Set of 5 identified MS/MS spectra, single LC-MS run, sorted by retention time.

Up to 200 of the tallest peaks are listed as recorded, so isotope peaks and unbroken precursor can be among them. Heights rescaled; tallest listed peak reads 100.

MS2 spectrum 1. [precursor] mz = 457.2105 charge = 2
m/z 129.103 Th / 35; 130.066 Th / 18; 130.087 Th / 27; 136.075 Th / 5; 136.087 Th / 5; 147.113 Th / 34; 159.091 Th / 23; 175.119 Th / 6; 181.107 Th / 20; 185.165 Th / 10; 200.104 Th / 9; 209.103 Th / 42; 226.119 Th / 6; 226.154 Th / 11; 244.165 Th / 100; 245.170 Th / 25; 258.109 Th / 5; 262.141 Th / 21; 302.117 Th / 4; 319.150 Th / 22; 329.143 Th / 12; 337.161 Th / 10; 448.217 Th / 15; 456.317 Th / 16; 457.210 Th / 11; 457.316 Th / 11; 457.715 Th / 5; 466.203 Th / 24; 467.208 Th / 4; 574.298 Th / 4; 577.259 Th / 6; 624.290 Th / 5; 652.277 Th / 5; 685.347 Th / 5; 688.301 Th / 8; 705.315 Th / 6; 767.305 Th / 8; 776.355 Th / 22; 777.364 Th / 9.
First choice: HAQEWDK (near certain, 99%)
Marked peaks: 209.103 b2, 129.103 y1-H2O, 147.113 y1, 130.087 y1-NH3, 466.203 b4, 159.091 Imm-W, 776.355 y6, 319.150 b3-H2O, 262.141 y2, 181.107 a2, 448.217 y3, 329.143 AQE internal, 457.210 p++, 337.161 b3, 200.104 AQ internal, 777.364 y6 isotope, 767.305 b6, 688.301 y5-NH3, 705.315 y5, 577.259 y4, 258.109 QE internal, 457.715 p++ isotope, 652.277 b5, 624.290 a5, 467.208 b4 isotope

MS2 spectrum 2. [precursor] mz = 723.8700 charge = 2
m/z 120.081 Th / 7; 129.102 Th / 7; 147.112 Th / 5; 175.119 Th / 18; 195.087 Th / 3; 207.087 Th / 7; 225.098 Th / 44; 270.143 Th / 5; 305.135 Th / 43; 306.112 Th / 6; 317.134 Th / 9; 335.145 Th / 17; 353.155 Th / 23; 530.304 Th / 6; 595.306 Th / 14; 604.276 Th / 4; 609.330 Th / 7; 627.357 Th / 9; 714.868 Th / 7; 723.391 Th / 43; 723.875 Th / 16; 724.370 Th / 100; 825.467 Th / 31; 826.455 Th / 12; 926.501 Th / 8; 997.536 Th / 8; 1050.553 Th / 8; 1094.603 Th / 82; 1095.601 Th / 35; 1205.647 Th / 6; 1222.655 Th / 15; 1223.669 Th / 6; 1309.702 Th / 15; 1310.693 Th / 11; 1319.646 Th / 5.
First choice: HSQPATPTPLQNR (very likely, 90%)
Marked peaks: 1094.603 y10, 225.098 b2, 1095.601 y10 isotope, 825.467 y7, 353.155 b3, 175.119 y1, 335.145 b3-H2O, 723.875 p++, 1309.702 y12, 1222.655 y11, 627.357 y5, 997.536 y9, 926.501 y8, 714.868 p-H2O++, 207.087 b2-H2O, 1205.647 y11-NH3, 530.304 y4, 270.143 PAT internal, 604.276 b6-H2O

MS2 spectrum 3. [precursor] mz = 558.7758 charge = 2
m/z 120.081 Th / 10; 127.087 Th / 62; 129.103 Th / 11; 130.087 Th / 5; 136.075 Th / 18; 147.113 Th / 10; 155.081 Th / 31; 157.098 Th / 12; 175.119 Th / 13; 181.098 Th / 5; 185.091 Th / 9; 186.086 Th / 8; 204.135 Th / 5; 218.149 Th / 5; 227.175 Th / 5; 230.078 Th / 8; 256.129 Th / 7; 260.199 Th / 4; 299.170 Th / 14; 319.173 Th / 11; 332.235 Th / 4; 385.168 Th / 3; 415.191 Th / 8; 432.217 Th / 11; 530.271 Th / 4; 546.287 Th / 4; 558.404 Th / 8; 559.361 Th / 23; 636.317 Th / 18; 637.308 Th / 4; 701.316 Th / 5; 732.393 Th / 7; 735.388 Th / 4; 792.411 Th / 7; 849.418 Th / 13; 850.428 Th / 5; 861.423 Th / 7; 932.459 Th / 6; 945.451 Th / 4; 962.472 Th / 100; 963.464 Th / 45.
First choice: SPAESVDNLGK (very likely, 90%)
Marked peaks: 157.098 a2, 129.103 y1-H2O, 147.113 y1, 185.091 b2, 732.393 y7, 861.423 y8, 256.129 b3, 932.459 y9, 204.135 y2, 130.087 y1-NH3, 546.287 y5, 385.168 b4

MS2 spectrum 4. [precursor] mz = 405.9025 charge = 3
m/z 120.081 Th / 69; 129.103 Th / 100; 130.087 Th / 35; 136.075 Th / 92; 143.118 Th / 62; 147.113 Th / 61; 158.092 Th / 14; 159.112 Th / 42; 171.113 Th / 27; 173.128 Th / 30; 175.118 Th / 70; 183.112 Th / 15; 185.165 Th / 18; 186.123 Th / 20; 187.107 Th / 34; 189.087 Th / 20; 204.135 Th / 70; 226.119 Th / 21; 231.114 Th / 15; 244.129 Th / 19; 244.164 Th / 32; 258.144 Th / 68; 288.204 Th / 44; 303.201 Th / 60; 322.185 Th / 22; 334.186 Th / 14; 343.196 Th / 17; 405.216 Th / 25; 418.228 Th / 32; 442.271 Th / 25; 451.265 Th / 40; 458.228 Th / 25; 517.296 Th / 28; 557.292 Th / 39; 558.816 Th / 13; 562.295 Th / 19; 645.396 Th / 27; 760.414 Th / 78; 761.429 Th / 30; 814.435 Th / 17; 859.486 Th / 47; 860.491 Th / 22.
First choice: VSGLVDKVDVGK (near certain, 99%)
Marked peaks: 129.103 y1-H2O, 760.414 y7, 204.135 y2, 258.144 SGL internal, 147.113 y1, 303.201 y3, 859.486 y8, 159.112 a2, 130.087 y1-NH3, 187.107 b2, 418.228 y4, 517.296 y5, 645.396 y6, 860.491 y8 isotope, 226.119 b3-H2O, 186.123 y2-H2O, 244.129 b3, 343.196 VDK internal, 558.816 y11++

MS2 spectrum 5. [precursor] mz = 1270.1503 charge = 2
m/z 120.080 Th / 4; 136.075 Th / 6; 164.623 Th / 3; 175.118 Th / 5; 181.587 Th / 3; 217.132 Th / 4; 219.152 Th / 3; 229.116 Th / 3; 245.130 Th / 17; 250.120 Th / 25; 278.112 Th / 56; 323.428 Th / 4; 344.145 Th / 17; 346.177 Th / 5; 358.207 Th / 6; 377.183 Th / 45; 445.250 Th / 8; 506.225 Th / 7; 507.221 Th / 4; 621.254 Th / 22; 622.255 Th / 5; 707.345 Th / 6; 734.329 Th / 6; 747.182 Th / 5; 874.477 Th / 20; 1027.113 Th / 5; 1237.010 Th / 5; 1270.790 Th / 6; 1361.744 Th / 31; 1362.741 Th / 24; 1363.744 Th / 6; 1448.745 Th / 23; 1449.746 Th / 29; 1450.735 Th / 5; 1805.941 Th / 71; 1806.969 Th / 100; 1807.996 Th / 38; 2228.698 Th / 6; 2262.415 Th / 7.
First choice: NYVEDIPFLSPIYNPQEVFVR (very likely, 90%)
Marked peaks: 1805.941 y15, 278.112 b2, 377.183 b3, 1361.744 y11, 1449.746 y12 isotope, 250.120 a2, 1362.741 y11 isotope, 1448.745 y12, 621.254 b5, 874.477 y7, 245.130 PF internal, 344.145 VED internal, 506.225 b4, 1363.744 y11 2nd isotope, 734.329 b6, 136.075 Imm-Y, 622.255 b5 isotope, 175.118 y1, 217.132 PF-CO internal, 120.080 Imm-F, 229.116 VE internal

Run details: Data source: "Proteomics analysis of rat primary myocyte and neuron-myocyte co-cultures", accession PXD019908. Organism of origin: Rattus norvegicus. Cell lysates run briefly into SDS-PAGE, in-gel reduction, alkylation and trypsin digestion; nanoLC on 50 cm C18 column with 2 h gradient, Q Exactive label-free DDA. Sample conditions: material: neonatal cardiomyocyte and sympathetic neuron co-culture cells; treatment: co-culture with sympathetic stellate neurons. The protein sample was treated with trypsin for digestion. The mass spectrometer used for acquisition was Q Exactive.